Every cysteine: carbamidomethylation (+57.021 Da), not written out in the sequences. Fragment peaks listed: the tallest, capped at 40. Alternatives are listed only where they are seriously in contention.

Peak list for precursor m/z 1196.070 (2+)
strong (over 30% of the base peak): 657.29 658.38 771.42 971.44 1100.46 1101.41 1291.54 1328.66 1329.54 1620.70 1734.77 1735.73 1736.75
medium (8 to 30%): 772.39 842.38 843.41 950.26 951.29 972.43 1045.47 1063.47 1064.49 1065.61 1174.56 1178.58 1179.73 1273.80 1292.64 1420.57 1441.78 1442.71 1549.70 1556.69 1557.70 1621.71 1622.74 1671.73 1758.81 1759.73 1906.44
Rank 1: IMQIFSDDIEVEEANPGENLK (confidence 0.99)
Mods: none
Elemental formula: C103H163N25O38S
Calculated mass: 2390.1312 Da
Explained intensity: 83%
Bond coverage: 10 of 20
Precursor neutral mass: 2390.125 Da
Matched peaks:
657.29,y6
1100.46,y10
1328.66,y12
771.42,y7
971.44,y9
1329.54,y12 isotope
1101.41,y10 isotope
1734.77,b15
1620.70,b14
658.38,y6 isotope
1291.54,b11
842.38,y8
1621.71,b14 isotope
1063.47,b9
772.39,y7 isotope
950.26,b8
1420.57,b12
1292.64,b11 isotope
1759.73,y16 isotope
1758.81,y16
972.43,y9 isotope
1064.49,b9 isotope
1557.70,y14 isotope
1671.73,y15
1549.70,b13
843.41,y8 isotope
1556.69,y14
1045.47,b9-H2O
1442.71,y13 isotope
951.29,b8 isotope
1174.56,b10-H2O
1441.78,y13

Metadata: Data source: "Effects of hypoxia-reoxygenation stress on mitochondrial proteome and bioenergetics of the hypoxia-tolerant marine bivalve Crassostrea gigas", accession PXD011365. The specimen is from Magallana gigas. The proteins were cleaved with trypsin. The fragment scans are low resolution (about ±0.5 m/z).